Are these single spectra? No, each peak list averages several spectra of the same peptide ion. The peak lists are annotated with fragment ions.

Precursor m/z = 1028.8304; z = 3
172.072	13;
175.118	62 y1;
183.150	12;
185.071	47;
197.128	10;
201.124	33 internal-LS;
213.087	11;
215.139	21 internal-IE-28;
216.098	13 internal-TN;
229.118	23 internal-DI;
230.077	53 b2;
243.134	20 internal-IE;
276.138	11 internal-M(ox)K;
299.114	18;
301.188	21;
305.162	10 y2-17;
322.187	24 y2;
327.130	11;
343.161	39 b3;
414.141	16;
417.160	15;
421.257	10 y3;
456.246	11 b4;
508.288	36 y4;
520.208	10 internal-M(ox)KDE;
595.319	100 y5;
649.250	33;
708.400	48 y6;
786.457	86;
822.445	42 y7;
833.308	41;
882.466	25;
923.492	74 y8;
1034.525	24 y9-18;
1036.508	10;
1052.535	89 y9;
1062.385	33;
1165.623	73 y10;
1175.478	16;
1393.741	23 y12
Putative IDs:
* DNLLMRM(ox)KDEEWNDIIETNLSSVFR - 0.45
* DNLLM(ox)RMKDEEWNDIIETNLSSVFR - 0.40
* DNLLMRMKDEEW(ox)NDIIETNLSSVFR - 0.10
Too few site-determining ions to place the modification firmly.
Organism: Escherichia coli

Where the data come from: The sample was taken from Escherichia coli. The technique used to fragment the peptides was HCD.